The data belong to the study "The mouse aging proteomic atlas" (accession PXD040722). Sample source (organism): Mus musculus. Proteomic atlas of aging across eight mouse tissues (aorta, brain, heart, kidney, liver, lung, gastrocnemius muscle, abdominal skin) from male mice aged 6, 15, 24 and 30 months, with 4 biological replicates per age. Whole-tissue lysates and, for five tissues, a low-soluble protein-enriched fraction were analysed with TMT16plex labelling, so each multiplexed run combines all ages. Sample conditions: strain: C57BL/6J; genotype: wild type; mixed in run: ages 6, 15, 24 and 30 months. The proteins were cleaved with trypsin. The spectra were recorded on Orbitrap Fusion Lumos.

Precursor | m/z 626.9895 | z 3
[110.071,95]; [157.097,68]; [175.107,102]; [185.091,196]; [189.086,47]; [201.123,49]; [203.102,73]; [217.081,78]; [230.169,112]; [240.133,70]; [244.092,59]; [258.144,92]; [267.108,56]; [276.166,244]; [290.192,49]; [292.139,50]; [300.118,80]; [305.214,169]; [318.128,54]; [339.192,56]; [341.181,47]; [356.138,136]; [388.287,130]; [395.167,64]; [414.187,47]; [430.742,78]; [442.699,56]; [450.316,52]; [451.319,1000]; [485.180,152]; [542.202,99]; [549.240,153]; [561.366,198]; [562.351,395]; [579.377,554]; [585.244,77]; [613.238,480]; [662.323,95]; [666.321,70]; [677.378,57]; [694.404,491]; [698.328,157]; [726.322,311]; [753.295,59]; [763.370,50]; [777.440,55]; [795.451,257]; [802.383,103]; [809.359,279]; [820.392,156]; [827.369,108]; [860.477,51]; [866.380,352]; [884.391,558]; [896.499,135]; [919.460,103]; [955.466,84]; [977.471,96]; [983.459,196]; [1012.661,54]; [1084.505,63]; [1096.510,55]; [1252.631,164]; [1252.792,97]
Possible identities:
1. M[Oxidation]AHEGALTGVTTDQK[TMTpro] | 0.65
2. MAH[Oxidation]EGALTGVTTDQK[TMTpro] | 0.35
The fragments leave the site open.
Fragment annotation (first sequence): 451.319: y1, 579.377: y2, 290.192: y2(2+), 694.404: y3, 795.451: y4, 896.499: y5, 356.138: b3, 485.180: b4, 542.202: b5, 613.238: b6, 726.322: b7, 827.369: b8, 414.187: b8(2+), 884.391: b9, 442.699: b9(2+), 983.459: b10, 1084.505: b11, 561.366: y2-H2O, 562.351: y2-NH3, 677.378: y3-NH3, 339.192: y3-NH3(2+), 777.440: y4-H2O, 292.139: b3-CH4SO, 549.240: b6-CH4SO, 662.323: b7-CH4SO, 763.370: b8-CH4SO, 809.359: b8-H2O, 820.392: b9-CH4SO, 866.380: b9-H2O, 919.460: b10-CH4SO, 585.244: a6, 698.328: a7, 955.466: a10, 157.097: GV internal, 175.107: TT-CO internal, 185.091: TT-H2O internal, 189.086: TD-CO internal, 201.123: VT internal, 203.102: TT internal, 217.081: TD internal, 240.133: TGV-H2O internal, 244.092: DQ internal, 258.144: TGV internal, 267.108: HE internal, 300.118: TTD-H2O internal, 318.128: TTD internal, 395.167: AHEG internal, 110.071: immonium H, 305.214: tag ion